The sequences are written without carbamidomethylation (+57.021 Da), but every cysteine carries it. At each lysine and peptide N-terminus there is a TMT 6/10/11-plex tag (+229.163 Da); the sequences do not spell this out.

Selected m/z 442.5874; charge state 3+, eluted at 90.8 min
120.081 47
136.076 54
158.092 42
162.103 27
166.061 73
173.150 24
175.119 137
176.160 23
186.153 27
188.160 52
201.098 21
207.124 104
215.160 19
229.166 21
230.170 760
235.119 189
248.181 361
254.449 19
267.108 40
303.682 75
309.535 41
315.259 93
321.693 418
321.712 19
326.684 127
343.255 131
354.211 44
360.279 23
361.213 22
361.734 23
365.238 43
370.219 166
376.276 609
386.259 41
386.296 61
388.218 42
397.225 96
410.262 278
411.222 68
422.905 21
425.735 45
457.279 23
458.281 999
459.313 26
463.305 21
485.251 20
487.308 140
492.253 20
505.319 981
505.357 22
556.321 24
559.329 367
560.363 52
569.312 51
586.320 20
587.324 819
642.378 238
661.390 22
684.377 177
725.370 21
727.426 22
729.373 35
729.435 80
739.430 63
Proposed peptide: LDEPHEK
Match probability: 99%
Other contenders: -
Chemical formula: C53[13C]8H98N12[15N]2O18
Matched intensity: 74%
Cleavages seen: 6 of 6
Protein match: Ras GTPase-activating protein 2 (RASA2, Q15283)
Residues: 821-827
Taxon: Homo sapiens
Residues the ladder does not order: none
Ion assignments:
458.281: b2
505.319: y2
587.324: b3
230.170: intact tag
376.276: y1
321.693: y3 2+
559.329: a3
642.378: y3
235.119: PH internal
684.377: b4
370.219: y4 2+
487.308: y2-H2O
343.255: b1
207.124: PH-CO internal
315.259: a1
411.222: b5 2+
739.430: y4
569.312: b3-H2O
425.735: y5-H2O 2+
267.108: HE internal
361.213: y4-H2O 2+
492.253: y6 2+

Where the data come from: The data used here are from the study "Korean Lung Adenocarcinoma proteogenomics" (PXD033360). The sample derives from Homo sapiens. Sample conditions: material: lung tissue; clinical group: never-smoker lung adenocarcinoma without EGFR or ALK alteration; extract: tryptic peptides, high-pH reversed-phase fraction, global proteome; fraction: 23. The protease here was trypsin. Run on Q Exactive, fragmented with HCD.